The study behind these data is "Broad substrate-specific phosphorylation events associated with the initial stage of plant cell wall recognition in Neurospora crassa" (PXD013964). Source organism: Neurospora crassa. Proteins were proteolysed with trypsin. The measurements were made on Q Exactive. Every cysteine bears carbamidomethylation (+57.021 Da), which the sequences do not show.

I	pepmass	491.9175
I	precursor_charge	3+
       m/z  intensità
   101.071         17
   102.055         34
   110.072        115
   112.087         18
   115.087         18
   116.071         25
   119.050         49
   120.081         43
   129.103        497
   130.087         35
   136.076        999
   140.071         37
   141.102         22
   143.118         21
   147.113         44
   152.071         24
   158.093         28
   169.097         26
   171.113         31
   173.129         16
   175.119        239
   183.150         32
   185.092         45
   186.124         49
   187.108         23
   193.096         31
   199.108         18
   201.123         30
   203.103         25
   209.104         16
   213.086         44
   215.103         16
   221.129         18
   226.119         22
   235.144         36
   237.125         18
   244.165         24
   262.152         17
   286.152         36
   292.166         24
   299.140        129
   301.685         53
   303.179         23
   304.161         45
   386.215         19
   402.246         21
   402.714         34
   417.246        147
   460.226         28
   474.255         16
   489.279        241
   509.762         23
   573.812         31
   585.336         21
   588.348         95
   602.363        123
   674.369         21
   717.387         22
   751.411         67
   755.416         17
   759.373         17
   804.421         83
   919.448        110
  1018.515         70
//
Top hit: YYKVDSDGKIER isolated at M+1 - 0.90 or FILVEDSDRHSR - 0.05
Modifications: none
Molecular formula: C65H101N17O22
Cleavages seen: 9 of 11
Observed mass: 1472.731 Da (M+1 peak)
Order not fixed by the main ion series: G8-K9
Ions assigned (top candidate): 102.055: E immonium, 112.087: R-NH3 immonium, 136.076: Y immonium, 158.093: y1-NH3, 175.119: y1, 186.124: int(GK), 187.108: int(VD-CO), 215.103: int(VD), 286.152: y2-H2O, 292.166: int(YK), 299.140: a2, 301.685: y5++, 304.161: y2, 402.714: y7++, 417.246: y3, 460.226: y8++, 509.762: y9++, 573.812: y10++, 585.336: y5-NH3, 602.363: y5, 717.387: y6, 804.421: y7, 919.448: y8, 1018.515: y9